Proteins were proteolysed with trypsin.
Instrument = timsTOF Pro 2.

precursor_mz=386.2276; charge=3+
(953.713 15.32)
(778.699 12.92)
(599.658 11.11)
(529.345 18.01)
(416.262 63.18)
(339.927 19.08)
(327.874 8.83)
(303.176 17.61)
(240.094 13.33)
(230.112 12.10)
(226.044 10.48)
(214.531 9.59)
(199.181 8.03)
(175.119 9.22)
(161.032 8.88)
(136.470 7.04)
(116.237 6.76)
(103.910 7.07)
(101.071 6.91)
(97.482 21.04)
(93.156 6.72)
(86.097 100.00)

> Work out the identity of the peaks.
{"86.097": "imm L/I", "101.071": "imm Q", "175.119": "y1", "230.112": "b2", "303.176": "y2", "416.262": "y3", "529.345": "y4"}

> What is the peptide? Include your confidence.
TQVEGLLLQR
Chance of being right: 0.99

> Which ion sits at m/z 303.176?
The peak at m/z 303.176 belongs to y2, i.e. the last 2 residues (QR), charge 1+.

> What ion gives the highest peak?
The m/z 86.097 peak is imm L/I, meaning the immonium ion of leucine or isoleucine.